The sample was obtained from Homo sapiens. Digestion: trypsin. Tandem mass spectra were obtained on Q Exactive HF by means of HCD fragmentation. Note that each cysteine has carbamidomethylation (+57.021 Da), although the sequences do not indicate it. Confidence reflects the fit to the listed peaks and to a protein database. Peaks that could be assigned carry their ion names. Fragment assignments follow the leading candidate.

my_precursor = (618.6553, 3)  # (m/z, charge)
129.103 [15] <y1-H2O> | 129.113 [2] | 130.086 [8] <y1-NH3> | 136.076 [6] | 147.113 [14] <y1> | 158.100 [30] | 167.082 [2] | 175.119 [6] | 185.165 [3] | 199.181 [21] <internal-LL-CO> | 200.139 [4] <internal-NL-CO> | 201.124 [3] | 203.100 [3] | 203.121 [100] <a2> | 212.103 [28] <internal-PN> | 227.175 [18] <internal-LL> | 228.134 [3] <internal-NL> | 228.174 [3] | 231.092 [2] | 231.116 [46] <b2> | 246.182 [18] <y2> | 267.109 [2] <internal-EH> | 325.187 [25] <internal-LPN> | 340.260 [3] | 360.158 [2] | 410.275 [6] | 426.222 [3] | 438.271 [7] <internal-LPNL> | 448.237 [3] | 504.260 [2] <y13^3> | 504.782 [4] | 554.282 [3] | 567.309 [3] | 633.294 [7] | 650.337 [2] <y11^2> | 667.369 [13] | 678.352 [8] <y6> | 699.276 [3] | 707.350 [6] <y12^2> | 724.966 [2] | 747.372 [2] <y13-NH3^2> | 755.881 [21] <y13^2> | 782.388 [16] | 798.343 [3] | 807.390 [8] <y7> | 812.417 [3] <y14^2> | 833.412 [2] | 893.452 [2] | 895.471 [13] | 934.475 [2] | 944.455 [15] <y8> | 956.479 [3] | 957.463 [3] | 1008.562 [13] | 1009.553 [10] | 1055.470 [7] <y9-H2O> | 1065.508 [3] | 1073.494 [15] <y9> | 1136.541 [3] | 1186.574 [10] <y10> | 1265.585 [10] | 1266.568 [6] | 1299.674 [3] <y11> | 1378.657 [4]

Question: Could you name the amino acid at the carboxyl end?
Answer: Lysine [K].

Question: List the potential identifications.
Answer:
1. MVLPNLLEHETMAEVK [0.99]